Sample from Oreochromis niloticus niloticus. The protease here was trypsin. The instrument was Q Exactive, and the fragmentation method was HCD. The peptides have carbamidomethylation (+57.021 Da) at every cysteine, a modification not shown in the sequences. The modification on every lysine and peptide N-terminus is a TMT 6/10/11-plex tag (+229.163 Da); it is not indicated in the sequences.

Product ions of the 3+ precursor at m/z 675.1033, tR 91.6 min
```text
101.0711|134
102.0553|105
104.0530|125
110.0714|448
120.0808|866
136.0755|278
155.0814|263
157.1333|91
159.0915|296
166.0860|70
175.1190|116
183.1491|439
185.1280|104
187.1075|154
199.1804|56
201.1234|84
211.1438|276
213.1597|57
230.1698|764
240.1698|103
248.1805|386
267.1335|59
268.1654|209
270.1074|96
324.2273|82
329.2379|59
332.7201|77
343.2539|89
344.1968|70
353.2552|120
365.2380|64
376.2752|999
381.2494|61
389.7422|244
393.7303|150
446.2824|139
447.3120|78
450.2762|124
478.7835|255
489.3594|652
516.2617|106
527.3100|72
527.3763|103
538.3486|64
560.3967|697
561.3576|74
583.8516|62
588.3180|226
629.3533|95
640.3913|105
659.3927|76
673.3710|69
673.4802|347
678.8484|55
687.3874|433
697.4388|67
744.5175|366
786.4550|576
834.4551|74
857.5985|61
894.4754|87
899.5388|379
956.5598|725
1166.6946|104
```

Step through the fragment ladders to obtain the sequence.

Precursor neutral mass is 2022.288 Da (m/z 675.1033, charge state 3+).

In the y series, reading runs from the C-terminus and begins at water plus a proton (19.018):
y1 376.2752: +357.2574 = K(+229.16)
y2 489.3594: +113.0842 = L/I
y3 560.3967: +71.0373 = A
y4 673.4802: +113.0835 = L/I
y5 744.5175: +71.0373 = A
y6 857.5985: +113.0810 = L/I
Gap between the last y ion and the whole peptide (MH+): 1165.70 = a gap (residues unknown)

Start at 1.007 (a proton) and follow the b series from the N-terminus:
b? 588.3180: +587.3107 = a gap (residues unknown)
b? 687.3874: +99.0694 = V
b? 786.4550: +99.0676 = V
b? 899.5388: +113.0838 = L/I
b? 956.5598: +57.0210 = G
b? 1166.6946: +210.1348 = a mass that would fit L/I + P

Together the steps give (587.3107 Da)VVLG(210.1348 Da)LALALK, with each open stretch written as its mass. L is written for L/I.

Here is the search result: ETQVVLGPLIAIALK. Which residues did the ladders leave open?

587.3107 Da is [TMT6plex]-ETQ, whose residues add up to 587.312.
210.1348 Da is PL, whose residues add up to 210.137.
The peptide's calculated mass is 2022.286 Da.

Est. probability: 99%
Peak annotations:
376.2752 y1
489.3594 y2
560.3967 y3
673.4802 y4
744.5175 y5
857.5985 y6
588.3180 b3
687.3874 b4
786.4550 b5
899.5388 b6
956.5598 b7
1166.6946 b9
659.3927 a4
155.0814 int GP
157.1333 int IA-CO
183.1491 int PL-CO
185.1280 int IA
211.1438 int PL
213.1597 int VL
268.1654 int LGP
324.2273 int PLI
381.2494 int LGPL
101.0711 imm. Q
102.0553 imm. E
230.1698 cleaved tag